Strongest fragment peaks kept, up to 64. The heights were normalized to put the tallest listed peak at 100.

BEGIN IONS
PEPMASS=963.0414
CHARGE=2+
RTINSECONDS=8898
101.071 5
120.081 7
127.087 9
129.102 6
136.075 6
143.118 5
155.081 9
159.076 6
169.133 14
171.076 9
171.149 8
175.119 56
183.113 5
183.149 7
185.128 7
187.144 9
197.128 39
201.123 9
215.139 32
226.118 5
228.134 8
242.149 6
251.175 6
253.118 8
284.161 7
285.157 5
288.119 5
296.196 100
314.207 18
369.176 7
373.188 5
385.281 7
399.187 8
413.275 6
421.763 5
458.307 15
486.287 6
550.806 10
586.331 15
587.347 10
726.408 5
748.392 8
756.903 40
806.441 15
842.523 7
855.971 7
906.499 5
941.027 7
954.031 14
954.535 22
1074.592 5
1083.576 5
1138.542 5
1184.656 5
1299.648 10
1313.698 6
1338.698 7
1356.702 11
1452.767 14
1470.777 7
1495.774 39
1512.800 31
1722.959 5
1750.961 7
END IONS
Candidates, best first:
#1 LTVVPVSEEEVREALVR: almost certain, 99%
Mods: none | Elemental formula: C84H145N23O28 | Calculated monoisotopic mass: 1924.0629 Da | Error: +2.8 ppm | Organism: Homo sapiens | Measured neutral mass: 1924.068 Da
Assignments: y1 = 175.119 | y4 = 458.307 | y5 = 587.347 | y7 = 842.523 | y8++ = 486.287 | y9++ = 550.806 | y13 = 1512.800 | y13++ = 756.903 | y14++ = 806.441 | y15++ = 855.971 | y16++ = 906.499 | b2 = 215.139 | b3 = 314.207 | b4 = 413.275 | b16 = 1750.961 | y11-NH3 = 1299.648 | y13-NH3 = 1495.774 | y13-NH3++ = 748.392 | b2-H2O = 197.128 | b3-H2O = 296.196 | a2 = 187.144 | a4 = 385.281 | a16 = 1722.959 | prec-H2O++ = 954.031 | internal-TV-H2O = 183.113 | internal-AL = 185.128 | internal-TV = 201.123 | internal-PVS = 284.161 | prec-H2O++ iso1 = 954.535

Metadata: Derived from Homo sapiens. Recorded for this sample: material: breast tumour tissue (FFPE) spiked with super-SILAC mix. Proteolysis: trypsin. The data were collected using HCD fragmentation.